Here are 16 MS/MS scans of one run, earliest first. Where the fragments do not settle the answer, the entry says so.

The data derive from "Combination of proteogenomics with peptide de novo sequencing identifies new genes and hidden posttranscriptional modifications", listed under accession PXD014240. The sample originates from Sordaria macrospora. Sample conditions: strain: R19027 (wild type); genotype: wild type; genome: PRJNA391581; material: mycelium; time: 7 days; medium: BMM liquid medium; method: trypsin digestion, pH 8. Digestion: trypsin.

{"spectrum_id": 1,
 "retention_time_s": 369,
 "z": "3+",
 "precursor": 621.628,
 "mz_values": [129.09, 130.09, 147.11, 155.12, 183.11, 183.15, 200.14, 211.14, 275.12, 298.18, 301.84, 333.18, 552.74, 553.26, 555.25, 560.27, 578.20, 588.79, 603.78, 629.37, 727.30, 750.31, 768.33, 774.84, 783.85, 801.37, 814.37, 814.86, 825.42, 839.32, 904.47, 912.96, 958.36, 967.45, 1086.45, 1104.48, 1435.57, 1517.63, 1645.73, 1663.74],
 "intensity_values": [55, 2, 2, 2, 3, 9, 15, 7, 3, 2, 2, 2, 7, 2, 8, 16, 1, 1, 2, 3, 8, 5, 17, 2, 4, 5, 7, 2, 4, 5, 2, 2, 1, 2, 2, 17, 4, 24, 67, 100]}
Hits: {"AKPLSFDHKPQNEGEK plus a calcium ion in place of two protons (+37.947 Da), site not determined": "low, 40%"}
Annotated peaks: y14 1663.74, y14-18 1645.73, y9 1104.48, internal PLSFD 560.27, b2 200.14, internal PL-28 183.15, y14^3 555.25, y12^2 727.30, internal PL 211.14, y9^2 552.74, y7 839.32, y13^2 783.85, b2-17 183.11, y1 147.11, y13-18^2 774.84, y3 333.18, y1-17 130.09

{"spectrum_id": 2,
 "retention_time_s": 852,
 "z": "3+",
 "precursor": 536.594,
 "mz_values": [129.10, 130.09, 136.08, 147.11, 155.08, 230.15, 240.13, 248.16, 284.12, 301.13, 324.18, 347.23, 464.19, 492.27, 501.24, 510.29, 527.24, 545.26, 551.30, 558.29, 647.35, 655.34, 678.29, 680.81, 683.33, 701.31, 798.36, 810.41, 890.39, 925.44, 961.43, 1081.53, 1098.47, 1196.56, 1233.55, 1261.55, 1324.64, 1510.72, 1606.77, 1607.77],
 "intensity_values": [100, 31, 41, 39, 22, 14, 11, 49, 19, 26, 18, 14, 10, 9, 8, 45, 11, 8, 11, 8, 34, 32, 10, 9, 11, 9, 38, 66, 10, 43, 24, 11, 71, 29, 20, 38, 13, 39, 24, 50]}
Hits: {"PGEKDGVDYHYVTK": "very high, 99%"}
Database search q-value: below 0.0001
Residues the ladder does not order: G6-V7
Annotated peaks: y1-18 129.10, y6 810.41, prec 1607.77, y2 248.16, y4 510.29, y7 925.44, Imm-Y 136.08, y1 147.11, y13 1510.72, b8 798.36, b11 1261.55, y5 647.35, a7 655.34, y1-17 130.09, y10 1196.56, internal YH 301.13, b9 961.43, b2 155.08, a11 1233.55, b3 284.12, y5^2 324.18, y2-18 230.15, y3 347.23, b5 527.24, b7 683.33, y9 1081.53, internal YHY 464.19, b12^2 680.81, internal HYVT 501.24

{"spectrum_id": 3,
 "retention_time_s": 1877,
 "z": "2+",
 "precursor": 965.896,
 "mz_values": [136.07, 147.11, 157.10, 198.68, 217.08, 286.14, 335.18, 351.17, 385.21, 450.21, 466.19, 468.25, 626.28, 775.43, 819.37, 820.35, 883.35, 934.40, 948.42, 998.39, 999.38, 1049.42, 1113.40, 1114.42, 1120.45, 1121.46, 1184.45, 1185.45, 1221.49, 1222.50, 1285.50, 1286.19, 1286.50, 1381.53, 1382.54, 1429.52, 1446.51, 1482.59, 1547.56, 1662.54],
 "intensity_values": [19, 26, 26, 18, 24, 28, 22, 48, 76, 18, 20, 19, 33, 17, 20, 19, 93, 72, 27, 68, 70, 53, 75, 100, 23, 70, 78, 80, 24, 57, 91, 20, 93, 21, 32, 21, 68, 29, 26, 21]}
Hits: {"VGIDTC(+57.02)TADN(+0.98)GTM(+15.99)ENGMK": "low, 50%", "VGIDTC(+57.02)TADNGTM(+15.99)EN(+0.98)GMK": "very low, 35%", "VGIDTC(+57.02)TADN(+0.98)GTMENGM(+15.99)K": "very low, 10%"}
These differ only in where the modification sits.
Annotated peaks for the leading candidate: y12 isotope 1286.50, y8 883.35, y12 1285.50, y11 isotope 1185.45, y11 1184.45, b4 385.21, y10 1113.40, y9-64 934.40, y9 998.39, y10-64 1049.42, y13-64 isotope 1382.54, b14 1482.59, internal GID 286.14, y1 147.11, b2 157.10, y3 335.18, y13-64 1381.53, b5-18 468.25

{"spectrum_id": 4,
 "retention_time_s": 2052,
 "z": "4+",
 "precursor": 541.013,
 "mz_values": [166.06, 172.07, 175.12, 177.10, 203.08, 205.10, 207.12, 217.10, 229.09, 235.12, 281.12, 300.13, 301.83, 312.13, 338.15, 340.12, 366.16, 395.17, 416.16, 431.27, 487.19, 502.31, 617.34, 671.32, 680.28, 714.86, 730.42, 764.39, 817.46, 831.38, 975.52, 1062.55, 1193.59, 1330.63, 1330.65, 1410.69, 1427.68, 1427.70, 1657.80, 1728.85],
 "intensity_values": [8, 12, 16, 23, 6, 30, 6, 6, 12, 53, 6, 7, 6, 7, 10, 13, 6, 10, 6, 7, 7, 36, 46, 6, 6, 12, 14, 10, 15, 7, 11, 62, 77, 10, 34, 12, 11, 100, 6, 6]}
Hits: {"FGGGNAMVPHMSGTSLDAQKR": "very high, 99%"}
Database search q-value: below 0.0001
Residues the ladder does not order: F1-G2, G3-N5, M7-V8, G13-T14, Q19-K20
Annotated peaks: y13 1427.70, y11 1193.59, y10 1062.55, internal PH 235.12, y5 617.34, y4 502.31, y12 1330.65, b2 205.10, a2 177.10, y1 175.12, y7 817.46, y6 730.42, internal GN 172.07, internal GGN 229.09, y13-17 1410.69, y9 975.52, y3 431.27, b6-17 487.19, internal GGNA 300.13, b9 831.38, y15 1657.80, internal PH-28 207.12, b5-17 416.16, internal AM 203.08, y16 1728.85

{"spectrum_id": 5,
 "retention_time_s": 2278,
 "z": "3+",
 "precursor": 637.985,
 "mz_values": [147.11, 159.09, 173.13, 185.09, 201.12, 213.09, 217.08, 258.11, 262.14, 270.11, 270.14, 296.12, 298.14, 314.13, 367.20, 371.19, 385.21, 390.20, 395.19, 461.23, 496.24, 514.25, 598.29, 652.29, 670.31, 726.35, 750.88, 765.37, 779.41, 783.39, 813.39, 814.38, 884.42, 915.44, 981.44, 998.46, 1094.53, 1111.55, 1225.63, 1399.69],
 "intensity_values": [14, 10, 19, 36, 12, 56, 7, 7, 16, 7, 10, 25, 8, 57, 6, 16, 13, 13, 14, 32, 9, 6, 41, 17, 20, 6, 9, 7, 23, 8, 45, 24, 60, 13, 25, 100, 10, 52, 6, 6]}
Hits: {"PDTVTSSILNASQHAQDK": "very high, 99%"}
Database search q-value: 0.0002
Residues the ladder does not order: P1-D2, V4-T5, S6-I8
Annotated peaks: y9 998.46, y8 884.42, b3 314.13, b2 213.09, y10 1111.55, y7 813.39, y5 598.29, a2 185.09, y4 461.23, b3-18 296.12, y9-17 981.44, b7-18 670.31, internal TV-28 173.13, y2 262.14, b4-18 395.19, y1 147.11, y3 390.20, internal TV 201.12, y10-17 1094.53, b5-18 496.24, b8-18 783.39, internal DT 217.08, y6 726.35, b5 514.25

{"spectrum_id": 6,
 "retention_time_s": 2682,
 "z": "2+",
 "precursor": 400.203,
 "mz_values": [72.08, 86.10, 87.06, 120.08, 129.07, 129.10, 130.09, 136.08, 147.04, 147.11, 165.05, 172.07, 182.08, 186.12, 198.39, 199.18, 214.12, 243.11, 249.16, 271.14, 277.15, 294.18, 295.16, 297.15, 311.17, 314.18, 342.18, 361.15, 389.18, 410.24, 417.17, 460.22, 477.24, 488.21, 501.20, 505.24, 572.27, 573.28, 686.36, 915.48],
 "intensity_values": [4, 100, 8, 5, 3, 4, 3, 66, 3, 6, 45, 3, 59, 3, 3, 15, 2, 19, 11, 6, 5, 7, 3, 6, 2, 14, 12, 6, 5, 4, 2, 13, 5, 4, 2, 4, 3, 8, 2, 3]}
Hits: {"AGNVYLY": "high, 95%"}
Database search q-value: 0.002
Residues the ladder does not order: A1-G2
Annotated peaks: Imm-L/I 86.10, Imm-Y 136.08, y1 182.08, b3 243.11, a4 314.18, b4 342.18, Imm-N 87.06, internal GNV 271.14, a5 477.24, y2-18 277.15, b5-17 488.21, b5 505.24, Imm-V 72.08, internal NV-28 186.12, b2 129.07, internal GN 172.07, y2 295.16, internal NV 214.12

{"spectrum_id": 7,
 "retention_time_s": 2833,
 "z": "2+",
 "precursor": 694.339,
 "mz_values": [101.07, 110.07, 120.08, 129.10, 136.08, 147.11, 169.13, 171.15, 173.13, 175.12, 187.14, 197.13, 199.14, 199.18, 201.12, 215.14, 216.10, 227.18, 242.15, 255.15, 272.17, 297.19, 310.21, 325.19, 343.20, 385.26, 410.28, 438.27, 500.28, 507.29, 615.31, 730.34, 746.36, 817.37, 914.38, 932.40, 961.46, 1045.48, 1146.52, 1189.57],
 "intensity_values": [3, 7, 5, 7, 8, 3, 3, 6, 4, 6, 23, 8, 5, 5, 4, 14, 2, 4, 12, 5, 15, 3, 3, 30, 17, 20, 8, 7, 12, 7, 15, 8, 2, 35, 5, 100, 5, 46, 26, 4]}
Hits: {"AGLTIDSN(+0.98)DDLPR": "very high, 99%"}
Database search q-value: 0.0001
Residues the ladder does not order: A1-L3
Annotated peaks: y8 932.40, y9 1045.48, y7 817.37, b4-18 325.19, y10 1146.52, internal LT-28 187.14, y3 385.26, b4 343.20, y2 272.17, y5 615.31, internal LT 215.14, y4 500.28, b3 242.15, internal LT-18 197.13, y6 730.34, b5-18 438.27, y1 175.12, y8-18 914.38, y2-17 255.15, a2 101.07

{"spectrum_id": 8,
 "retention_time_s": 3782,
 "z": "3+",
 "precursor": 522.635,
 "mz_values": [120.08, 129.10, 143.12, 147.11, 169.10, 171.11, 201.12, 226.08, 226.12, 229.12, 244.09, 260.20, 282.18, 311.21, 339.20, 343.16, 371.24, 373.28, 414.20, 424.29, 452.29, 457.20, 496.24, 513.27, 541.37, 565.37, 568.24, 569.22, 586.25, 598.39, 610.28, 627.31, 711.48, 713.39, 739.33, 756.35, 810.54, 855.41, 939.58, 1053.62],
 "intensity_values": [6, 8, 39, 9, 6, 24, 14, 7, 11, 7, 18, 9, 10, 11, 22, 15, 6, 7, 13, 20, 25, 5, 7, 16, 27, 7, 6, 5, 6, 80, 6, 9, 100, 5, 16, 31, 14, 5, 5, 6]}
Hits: {"AVQN(+0.98)VNEVIGPALIK": "low, 55%", "AVQ(+0.98)NVNEVIGPALIK": "low, 45%"}
These differ only in where the modification sits.
Annotated peaks for the leading candidate: y7 711.48, y6 598.39, a2 143.12, b7 756.35, y5 541.37, b2 171.11, internal IGPA 339.20, internal QN(+0.98) 244.09, b7-17 739.33, b5 513.27, internal VQN(+0.98) 343.16, internal EV-28 201.12, y8 810.54, b4 414.20, internal GPA 226.12, internal PAL 282.18, y1 147.11, y2 260.20, b6 627.31, y1-18 129.10, y3 373.28, internal EV 229.12, b5-17 496.24, internal PA 169.10, b6-17 610.28, y10 1053.62, b8 855.41, y9 939.58, internal QN(+0.98)VN 457.20

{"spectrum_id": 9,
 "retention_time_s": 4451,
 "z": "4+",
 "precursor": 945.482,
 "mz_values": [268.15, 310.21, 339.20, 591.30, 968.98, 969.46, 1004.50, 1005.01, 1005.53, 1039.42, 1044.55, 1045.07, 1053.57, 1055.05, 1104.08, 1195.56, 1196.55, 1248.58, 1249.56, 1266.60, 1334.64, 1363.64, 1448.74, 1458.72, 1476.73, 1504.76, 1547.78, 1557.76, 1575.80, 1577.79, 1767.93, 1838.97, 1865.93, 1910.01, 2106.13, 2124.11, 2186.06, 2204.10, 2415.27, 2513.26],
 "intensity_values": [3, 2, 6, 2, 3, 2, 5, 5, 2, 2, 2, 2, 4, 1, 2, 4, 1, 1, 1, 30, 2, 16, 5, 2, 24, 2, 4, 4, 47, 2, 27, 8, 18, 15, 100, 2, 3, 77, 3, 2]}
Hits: {"VKGDLGHETEEAPLVPVAAPAAAAELAASRVS(+79.97)STLDR": "very low, 30%", "VKGDLGHETEEAPLVPVAAPAAAAELAAS(+79.97)RVSSTLDR": "very low, 25%"}
These differ only in where the modification sits.
Annotated peaks for the leading candidate: y22-98 2106.13, y22 2204.10, b15 1575.80, b12 1266.60, y18-98 1767.93, b14 1476.73, y18 1865.93, b13 1363.64, y20-98 1910.01, y19-98 1838.97, internal PVAA 339.20, y20^2 1004.50, a14 1448.74, b11 1195.56, y22-98^2 1053.57, y19^2 968.98, y22-18 2186.06, b14-18 1458.72, internal PLV 310.21, y5 591.30, b23-17^2 1104.08, b12-18 1248.58, b12-17 1249.56

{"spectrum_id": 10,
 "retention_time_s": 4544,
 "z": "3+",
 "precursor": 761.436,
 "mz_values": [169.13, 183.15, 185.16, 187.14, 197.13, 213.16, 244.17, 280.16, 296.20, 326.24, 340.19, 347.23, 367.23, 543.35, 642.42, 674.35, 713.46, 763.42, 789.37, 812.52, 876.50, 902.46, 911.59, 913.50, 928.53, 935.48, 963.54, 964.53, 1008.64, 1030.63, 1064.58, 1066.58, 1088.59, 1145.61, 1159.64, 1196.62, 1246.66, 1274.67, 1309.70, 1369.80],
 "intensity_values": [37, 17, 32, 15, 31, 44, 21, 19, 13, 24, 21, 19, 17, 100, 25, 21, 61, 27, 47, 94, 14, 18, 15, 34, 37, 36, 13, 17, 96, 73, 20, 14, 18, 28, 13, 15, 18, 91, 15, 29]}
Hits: {"ADIKTELAAPIEPVVAVPVTVK with a sodium ion in place of a proton (+21.982 Da) (unlocalised)": "low, 40%"}
Annotated peaks: y5 543.35, y10 1008.64, y8 812.52, b12 1274.67, y7 713.46, internal PV-28 169.13, b9 913.50, internal PV 197.13, y13 1369.80, y6 642.42, y3 347.23, a12 1246.66, internal PVVA 367.23, y9 911.59, internal PVV 296.20

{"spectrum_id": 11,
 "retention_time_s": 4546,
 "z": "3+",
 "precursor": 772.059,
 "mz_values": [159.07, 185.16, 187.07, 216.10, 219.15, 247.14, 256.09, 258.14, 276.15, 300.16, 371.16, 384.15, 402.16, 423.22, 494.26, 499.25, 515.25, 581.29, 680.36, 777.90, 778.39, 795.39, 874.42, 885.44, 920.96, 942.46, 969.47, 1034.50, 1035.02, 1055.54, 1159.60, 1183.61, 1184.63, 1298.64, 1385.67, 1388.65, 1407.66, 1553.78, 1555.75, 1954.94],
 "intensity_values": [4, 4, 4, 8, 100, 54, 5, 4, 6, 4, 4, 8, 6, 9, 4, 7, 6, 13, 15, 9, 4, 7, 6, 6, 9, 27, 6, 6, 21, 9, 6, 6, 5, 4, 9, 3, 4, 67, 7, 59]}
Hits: {"FVINASQ(+0.98)PASDKIFDVSAFEK": "moderate, 80%", "FVIN(+0.98)ASQPASDKIFDVSAFEK": "very low, 15%"}
These differ only in where the modification sits.
Annotated peaks for the leading candidate: a2 219.15, y14 1553.78, y18 1954.94, b2 247.14, y8 942.46, y6 680.36, y5 581.29, y3 423.22, y12 1385.67, y9 1055.54, y17^2 920.96, internal PASDK 499.25, y7 795.39, y16^2 885.44, y19^2 1034.50, internal NASQ(+0.98) 402.16, y2 276.15, y18-17^2 969.47, internal PASD 371.16, y2-18 258.14, y11 1298.64, y4 494.26

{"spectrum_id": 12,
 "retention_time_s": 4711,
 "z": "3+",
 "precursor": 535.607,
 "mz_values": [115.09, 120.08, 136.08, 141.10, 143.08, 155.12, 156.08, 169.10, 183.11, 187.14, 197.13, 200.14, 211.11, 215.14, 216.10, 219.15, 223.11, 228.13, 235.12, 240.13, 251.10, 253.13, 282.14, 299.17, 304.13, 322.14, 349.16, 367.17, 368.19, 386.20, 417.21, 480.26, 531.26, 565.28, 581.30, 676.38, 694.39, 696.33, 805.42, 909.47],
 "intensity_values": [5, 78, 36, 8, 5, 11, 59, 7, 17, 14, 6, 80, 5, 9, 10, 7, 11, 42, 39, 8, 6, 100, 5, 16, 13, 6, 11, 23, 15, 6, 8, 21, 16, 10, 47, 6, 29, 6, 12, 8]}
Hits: {"NLASYFSQLTINPH": "very high, 99%"}
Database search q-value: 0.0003
Residues the ladder does not order: N1-L2, Y5-F6, S7-Q8
Annotated peaks: y2 253.13, a2 200.14, Imm-F 120.08, y1 156.08, y5 581.30, b2 228.13, y2-18 235.12, Imm-Y 136.08, y6 694.39, y3 367.17, y4 480.26, b5-18 531.26, b3 299.17, b4-18 368.19, internal LT-28 187.14, internal ASY-18 304.13, y7-17 805.42, y3-18 349.16, internal SY-28 223.11, internal SQ 216.10, internal LT 215.14, y8 909.47, b6 696.33, internal ASY 322.14, internal LT-18 197.13, b4 386.20, internal SY 251.10, y6-18 676.38, b2-17 211.11, b3-17 282.14

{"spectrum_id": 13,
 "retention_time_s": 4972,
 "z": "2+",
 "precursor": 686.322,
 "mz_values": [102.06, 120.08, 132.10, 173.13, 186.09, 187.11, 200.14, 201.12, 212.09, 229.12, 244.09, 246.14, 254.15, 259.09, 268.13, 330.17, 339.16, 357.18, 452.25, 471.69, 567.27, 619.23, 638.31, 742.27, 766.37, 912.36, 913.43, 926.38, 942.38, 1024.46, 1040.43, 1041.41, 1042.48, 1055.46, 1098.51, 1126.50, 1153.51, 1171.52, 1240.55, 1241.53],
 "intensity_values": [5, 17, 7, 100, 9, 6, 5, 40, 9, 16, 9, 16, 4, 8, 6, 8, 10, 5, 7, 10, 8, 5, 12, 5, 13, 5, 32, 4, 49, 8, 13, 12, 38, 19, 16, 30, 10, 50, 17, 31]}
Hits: {"SLEEFQADIANI plus a sodium ion in place of a proton (+21.982 Da), site not determined": "high, 90%"}
Annotated peaks: a2 173.13, y10 1171.52, b8 942.38, b2 201.12, y9 1042.48, y8 913.43, b10 1126.50, b9 1055.46, Imm-F 120.08, b11 1240.55, a10 1098.51, y2 246.14, y2-17 229.12, y7 766.37, y6 638.31, y10-18 1153.51, internal AN 186.09, b3 330.17, y9-18 1024.46, internal EE 259.09, y5 567.27, y1 132.10, Imm-E 102.06

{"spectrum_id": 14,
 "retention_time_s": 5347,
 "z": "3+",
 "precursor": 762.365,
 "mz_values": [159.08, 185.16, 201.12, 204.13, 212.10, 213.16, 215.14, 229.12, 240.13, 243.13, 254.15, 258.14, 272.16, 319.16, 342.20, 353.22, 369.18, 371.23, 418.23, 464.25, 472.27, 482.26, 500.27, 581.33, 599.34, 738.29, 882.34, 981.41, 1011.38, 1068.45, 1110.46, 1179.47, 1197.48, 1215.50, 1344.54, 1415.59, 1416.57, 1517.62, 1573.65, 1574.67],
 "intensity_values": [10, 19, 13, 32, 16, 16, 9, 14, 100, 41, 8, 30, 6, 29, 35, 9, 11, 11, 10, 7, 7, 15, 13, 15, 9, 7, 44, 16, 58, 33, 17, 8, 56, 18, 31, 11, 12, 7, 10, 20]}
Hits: {"GTVLEVLGTAFSVGC(+305.07)QVDGK": "high, 85%"}
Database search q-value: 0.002
Residues the ladder does not order: G1-T2, G8-T9, G14-Q16, G19-K20
Annotated peaks: b3-18 240.13, y7 1011.38, y9 1197.48, internal LE 243.13, internal VLE 342.20, y2 204.13, y10 1344.54, b3 258.14, y3 319.16, internal VL-28 185.16, y8 1110.46, internal VL 213.16, b5-18 482.26, b6-18 581.33, internal EV 229.12, internal TV 201.12, b5 500.27, b4 371.23, y11 1415.59, b2 159.08, y13 1573.65, y4 418.23, internal LE-28 215.14, b6 599.34, b4-18 353.22, y9-18 1179.47, internal LGT-18 254.15, internal LGT 272.16

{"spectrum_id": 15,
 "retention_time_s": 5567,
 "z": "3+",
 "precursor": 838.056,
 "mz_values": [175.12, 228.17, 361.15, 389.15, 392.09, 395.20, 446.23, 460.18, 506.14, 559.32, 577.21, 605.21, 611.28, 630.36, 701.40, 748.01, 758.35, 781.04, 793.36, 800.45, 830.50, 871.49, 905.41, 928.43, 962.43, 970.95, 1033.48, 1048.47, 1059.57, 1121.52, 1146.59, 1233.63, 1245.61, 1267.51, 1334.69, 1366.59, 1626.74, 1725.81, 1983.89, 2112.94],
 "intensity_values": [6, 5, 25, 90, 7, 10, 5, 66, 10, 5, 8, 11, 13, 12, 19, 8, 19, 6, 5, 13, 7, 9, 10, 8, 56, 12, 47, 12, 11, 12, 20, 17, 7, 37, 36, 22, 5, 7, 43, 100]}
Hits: {"GDVKEEEVTEEVLAGFFSEYGR with a sodium ion in place of a proton (+21.982 Da) (unlocalised)": "high, 90%"}
Annotated peaks: y18 2112.94, y8 962.43, y9 1033.48, y17 1983.89, b11 1267.51, b12 1366.59, y6 758.35, y5 611.28, y18-17^2 1048.47, y3 395.20, y7 905.41, y11 1245.61, y15 1725.81, internal VK 228.17, y14 1626.74

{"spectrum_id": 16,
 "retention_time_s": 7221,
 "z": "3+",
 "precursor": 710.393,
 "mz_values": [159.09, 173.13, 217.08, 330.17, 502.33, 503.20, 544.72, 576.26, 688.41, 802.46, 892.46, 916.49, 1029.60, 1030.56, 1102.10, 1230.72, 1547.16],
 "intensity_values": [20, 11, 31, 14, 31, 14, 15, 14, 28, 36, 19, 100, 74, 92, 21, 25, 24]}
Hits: {"TDLLTDAGLTVLNNWLLTR": "high, 90%"}
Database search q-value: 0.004
Residues the ladder does not order: T1-D2, L4-L12, L16-R19
Annotated peaks: y7 916.49, y6 802.46, y4 502.33, b2 217.08, y5 688.41, Imm-W 159.09, b3 330.17